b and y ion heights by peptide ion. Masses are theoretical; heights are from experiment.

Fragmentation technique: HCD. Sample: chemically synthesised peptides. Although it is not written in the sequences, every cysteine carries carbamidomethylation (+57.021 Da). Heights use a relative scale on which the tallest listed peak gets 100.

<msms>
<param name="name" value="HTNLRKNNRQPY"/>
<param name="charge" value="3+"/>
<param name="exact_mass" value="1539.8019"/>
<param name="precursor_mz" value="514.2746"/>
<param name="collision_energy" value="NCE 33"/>
<mz_array>239.114 279.134 563.294 567.816 594.833 651.855 680.371 702.379 791.379 919.474</mz_array>
<intensity_array>9 15 5 8 6 40 6 100 3 5</intensity_array>
<label>"b2" "y2" "y4" "b9 2+" "y9 2+" "y10 2+" "b11 2+" "y11 2+" "y6" "y7"</label>
</msms>

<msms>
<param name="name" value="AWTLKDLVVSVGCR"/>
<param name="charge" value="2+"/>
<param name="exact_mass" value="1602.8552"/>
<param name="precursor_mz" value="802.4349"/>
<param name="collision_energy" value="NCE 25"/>
<mz_array>175.119 258.124 359.171 392.171 472.255 491.239 566.811 578.271 600.350 623.353 673.877 677.340 715.377 715.379 766.916 776.408 828.461 889.492 927.530 1004.519 1026.598 1113.630 1132.614 1212.699 1245.698 1346.746</mz_array>
<intensity_array>2 17 40 22 15 5 21 49 5 25 75 54 24 24 18 44 22 33 27 100 23 4 58 5 18 17</intensity_array>
<label>"y1" "b2" "b3" "y3" "b4" "y4" "y10 2+" "y5" "b5" "y11 2+" "y12 2+" "y6" "b6" "b13 2+" "y13 2+" "y7" "b7" "y8" "b8" "y9" "b9" "b10" "y10" "b11" "y11" "y12"</label>
</msms>

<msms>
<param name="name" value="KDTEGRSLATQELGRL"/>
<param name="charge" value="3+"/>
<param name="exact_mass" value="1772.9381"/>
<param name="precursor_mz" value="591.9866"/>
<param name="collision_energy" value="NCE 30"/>
<mz_array>132.102 173.092 244.129 345.224 358.208 387.691 408.732 444.233 458.309 479.751 530.275 587.351 594.304 650.870 658.826 715.392 715.410 765.915 816.457 823.429 887.495 958.495 1059.543</mz_array>
<intensity_array>2 1 7 8 2 1 2 4 12 6 5 15 5 17 5 21 21 57 7 100 5 2 2</intensity_array>
<label>"y1" "b3 2+" "b2" "y3" "y6 2+" "b7 2+" "y7 2+" "b8 2+" "y4" "b9 2+" "b10 2+" "y5" "b11 2+" "y12 2+" "b12 2+" "y13 2+" "y6" "y14 2+" "y7" "y15 2+" "y8" "b9" "b10"</label>
</msms>

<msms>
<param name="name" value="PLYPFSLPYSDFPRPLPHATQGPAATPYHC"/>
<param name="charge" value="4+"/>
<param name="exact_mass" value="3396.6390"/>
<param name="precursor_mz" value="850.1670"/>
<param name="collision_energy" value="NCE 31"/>
<mz_array>179.048 211.144 316.107 374.207 576.224 677.271 706.683 748.308 754.341 818.445 840.925 860.741 898.436 916.398 927.446 973.420 976.469 1008.820 1059.521 1160.550 1273.563 1290.608</mz_array>
<intensity_array>10 100 19 46 20 5 4 3 4 9 10 22 5 14 9 16 4 29 9 4 4 33</intensity_array>
<label>"y1" "b2" "y2" "b3" "y4" "y5" "y19 3+" "y6" "y14 2+" "b7" "b14 2+" "y23 3+" "y24 3+" "y8" "y25 3+" "y9" "y26 3+" "y27 3+" "y19 2+" "y21 2+" "y12" "y23 2+"</label>
</msms>

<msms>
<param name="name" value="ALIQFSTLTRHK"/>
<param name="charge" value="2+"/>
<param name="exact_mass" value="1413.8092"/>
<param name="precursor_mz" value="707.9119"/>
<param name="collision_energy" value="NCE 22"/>
<mz_array>147.113 185.128 284.172 298.213 426.271 440.273 541.320 559.309 573.340 615.851 634.859 654.405 660.372 672.393 755.452 842.484 989.553 1117.611 1131.652 1268.711</mz_array>
<intensity_array>22 26 40 24 16 17 23 68 13 100 49 14 7 12 26 56 59 31 28 17</intensity_array>
<label>"y1" "b2" "y2" "b3" "b4" "y3" "y4" "y9 2+" "b5" "y10 2+" "b11 2+" "y5" "b6" "y11 2+" "y6" "y7" "y8" "y9" "b10" "b11"</label>
</msms>

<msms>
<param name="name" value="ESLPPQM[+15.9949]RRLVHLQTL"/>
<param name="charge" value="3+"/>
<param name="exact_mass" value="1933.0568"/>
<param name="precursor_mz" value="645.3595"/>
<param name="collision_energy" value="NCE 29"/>
<mz_array>132.102 217.082 233.150 556.287 662.364 730.893 754.430 787.435 802.956 851.464 859.498 903.014</mz_array>
<intensity_array>41 35 57 6 12 53 15 48 100 40 17 11</intensity_array>
<label>"y1" "b2" "y2" "b9 2+" "b11 2+" "b12 2+" "y12 2+" "b13 2+" "y13 2+" "b14 2+" "y14 2+" "y15 2+"</label>
</msms>

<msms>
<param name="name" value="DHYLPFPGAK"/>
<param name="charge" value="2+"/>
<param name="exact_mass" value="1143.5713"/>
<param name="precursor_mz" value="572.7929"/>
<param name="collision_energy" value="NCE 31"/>
<mz_array>147.113 218.150 253.093 275.171 308.676 372.224 416.156 464.222 515.279 519.293 529.241 616.345 626.293 729.429 773.362 892.493 927.436 998.473</mz_array>
<intensity_array>7 5 100 4 1 77 67 1 14 7 18 65 2 35 7 44 2 2</intensity_array>
<label>"y1" "y2" "b2" "y3" "y6 2+" "y4" "b3" "b8 2+" "y9 2+" "y5" "b4" "y6" "b5" "y7" "b6" "y8" "b8" "b9"</label>
</msms>

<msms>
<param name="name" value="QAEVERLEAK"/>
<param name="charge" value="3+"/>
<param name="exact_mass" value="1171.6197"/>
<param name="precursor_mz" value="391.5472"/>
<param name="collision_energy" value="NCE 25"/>
<mz_array>147.113 200.103 218.150 230.642 308.692 329.146 347.193 373.214 422.748 460.277 487.269 513.764 522.788 616.378 745.420 844.489</mz_array>
<intensity_array>21 3 60 1 21 1 4 91 100 4 81 25 32 2 4 2</intensity_array>
<label>"y1" "b2" "y2" "y4 2+" "y5 2+" "b3" "y3" "y6 2+" "y7 2+" "y4" "y8 2+" "b9 2+" "y9 2+" "y5" "y6" "y7"</label>
</msms>

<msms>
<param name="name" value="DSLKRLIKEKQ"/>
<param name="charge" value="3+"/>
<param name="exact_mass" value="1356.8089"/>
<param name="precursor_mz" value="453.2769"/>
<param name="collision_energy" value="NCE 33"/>
<mz_array>147.076 203.066 266.658 275.171 300.677 357.219 404.214 413.761 444.245 457.793 477.808 521.840 532.309 542.330 578.382 600.346 606.377 621.898 645.393 713.430 826.515 954.609 1083.652</mz_array>
<intensity_array>100 13 1 10 4 3 4 2 1 8 4 29 9 5 24 2 19 13 1 2 3 3 2</intensity_array>
<label>"y1" "b2" "y4 2+" "y2" "b5 2+" "b6 2+" "y3" "b7 2+" "b4" "y7 2+" "b8 2+" "y8 2+" "y4" "b9 2+" "y9 2+" "b5" "b10 2+" "y10 2+" "y5" "b6" "b7" "b8" "b9"</label>
</msms>

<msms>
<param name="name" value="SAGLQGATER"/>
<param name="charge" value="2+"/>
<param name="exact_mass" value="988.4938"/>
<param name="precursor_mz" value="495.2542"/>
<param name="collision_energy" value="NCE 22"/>
<mz_array>159.076 175.119 216.098 304.162 329.182 331.167 387.709 405.209 416.220 451.738 457.241 476.246 514.262 533.268 585.299 661.326 686.347 774.410 815.389 831.432</mz_array>
<intensity_array>27 3 27 3 42 16 10 14 33 9 25 10 3 95 3 100 1 6 1 50</intensity_array>
<label>"b2" "y1" "b3" "y2" "b4" "y6 2+" "y7 2+" "y3" "y8 2+" "y9 2+" "b5" "y4" "b6" "y5" "b7" "y6" "b8" "y7" "b9" "y8"</label>
</msms>